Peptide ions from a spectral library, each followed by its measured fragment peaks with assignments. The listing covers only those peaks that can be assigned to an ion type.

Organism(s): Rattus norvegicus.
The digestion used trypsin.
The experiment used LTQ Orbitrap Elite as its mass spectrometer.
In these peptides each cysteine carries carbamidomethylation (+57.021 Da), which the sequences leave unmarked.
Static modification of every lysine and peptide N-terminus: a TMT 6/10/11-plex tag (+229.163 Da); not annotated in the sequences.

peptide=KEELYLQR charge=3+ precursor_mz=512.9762
101.071 12 imm. Q
112.087 12 imm. R-17
136.076 35 imm. Y
158.092 14 y(1)-17
175.119 100 y(1)
230.170 94 intact tag
286.151 13 y(2)-17
358.740 11 b(2)^2
416.262 8 y(3)
423.260 43 b(3)^2
479.803 45 b(4)^2
506.971 9 p-18^3
561.333 70 b(5)^2
579.327 10 y(4)
617.878 17 b(6)^2
821.451 11 y(6)
950.494 14 y(7)
958.596 8 b(4)
ID confidence: 0.99